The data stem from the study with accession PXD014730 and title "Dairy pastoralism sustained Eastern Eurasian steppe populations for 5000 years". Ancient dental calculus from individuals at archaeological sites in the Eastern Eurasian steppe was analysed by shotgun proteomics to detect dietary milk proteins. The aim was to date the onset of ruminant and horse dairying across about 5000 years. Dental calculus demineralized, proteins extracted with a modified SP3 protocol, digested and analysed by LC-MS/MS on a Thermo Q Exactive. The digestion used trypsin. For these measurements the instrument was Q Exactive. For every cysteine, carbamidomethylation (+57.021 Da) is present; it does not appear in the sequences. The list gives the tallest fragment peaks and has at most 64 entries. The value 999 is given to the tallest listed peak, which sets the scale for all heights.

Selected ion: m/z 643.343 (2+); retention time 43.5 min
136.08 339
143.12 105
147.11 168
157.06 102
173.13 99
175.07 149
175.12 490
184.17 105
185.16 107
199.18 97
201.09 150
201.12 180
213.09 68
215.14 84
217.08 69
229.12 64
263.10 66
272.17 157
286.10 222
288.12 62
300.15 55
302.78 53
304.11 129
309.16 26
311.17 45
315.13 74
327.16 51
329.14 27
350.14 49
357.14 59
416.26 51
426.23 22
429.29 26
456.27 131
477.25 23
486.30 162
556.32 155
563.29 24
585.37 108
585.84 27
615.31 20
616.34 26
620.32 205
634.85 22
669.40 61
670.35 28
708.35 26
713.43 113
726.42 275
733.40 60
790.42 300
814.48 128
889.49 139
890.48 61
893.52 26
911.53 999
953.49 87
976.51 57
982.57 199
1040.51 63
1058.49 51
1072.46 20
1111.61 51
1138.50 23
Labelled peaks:
911.53 → y8
175.12 → y1
286.10 → b3-H2O
982.57 → y9
201.12 → int(VT)
486.30 → y4
272.17 → y2
201.09 → int(EA)
175.07 → b2
456.27 → y8++
304.11 → b3
814.48 → y7
713.43 → y6
585.37 → y5
157.06 → b2-H2O
173.13 → int(VT-CO)
215.14 → int(TL)
217.08 → int(SE)
288.12 → int(SEA)
357.14 → b4-H2O
327.16 → int(PTQ)
1111.61 → y10
893.52 → y8-H2O
309.16 → int(PTQ-H2O)
426.23 → int(PTQV)
Best candidate: SSEAPTQVTLPR 99%
Modifications: none; Formula: C54H92N16O20; Bond coverage: 9 of 11; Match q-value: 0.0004; Order not fixed by the main ion series: T9-L10